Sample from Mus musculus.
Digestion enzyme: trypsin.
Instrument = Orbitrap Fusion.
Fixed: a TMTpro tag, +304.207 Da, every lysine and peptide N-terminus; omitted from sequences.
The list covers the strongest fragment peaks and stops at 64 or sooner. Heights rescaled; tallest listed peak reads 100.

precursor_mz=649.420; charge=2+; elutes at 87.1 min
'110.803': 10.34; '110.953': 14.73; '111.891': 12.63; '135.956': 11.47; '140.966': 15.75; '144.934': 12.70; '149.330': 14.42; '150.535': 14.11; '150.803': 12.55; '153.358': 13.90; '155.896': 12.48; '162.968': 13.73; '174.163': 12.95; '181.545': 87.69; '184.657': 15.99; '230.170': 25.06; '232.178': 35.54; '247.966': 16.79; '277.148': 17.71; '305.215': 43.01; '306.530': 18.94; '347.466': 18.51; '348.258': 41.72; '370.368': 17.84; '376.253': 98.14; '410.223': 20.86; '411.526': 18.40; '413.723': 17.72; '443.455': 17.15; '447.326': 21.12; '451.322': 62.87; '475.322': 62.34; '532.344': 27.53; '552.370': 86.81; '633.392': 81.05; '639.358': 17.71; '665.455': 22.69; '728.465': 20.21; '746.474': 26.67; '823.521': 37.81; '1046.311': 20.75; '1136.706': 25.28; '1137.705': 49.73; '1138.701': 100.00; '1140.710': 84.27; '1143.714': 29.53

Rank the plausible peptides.
1) AVGTITK (prob. 99%)

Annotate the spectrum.
- 305.215: intact tag
- 348.258: a(1)
- 376.253: b(1)
- 447.326: a(2)
- 451.322: y(1)
- 475.322: b(2)
- 532.344: b(3)
- 552.370: y(2)
- 633.392: b(4)
- 665.455: y(3)
- 728.465: b(5)-H2O
- 746.474: b(5)
- 823.521: y(5)

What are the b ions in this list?
b1, b2, b3, b4 and b5.

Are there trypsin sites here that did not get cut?
There are none.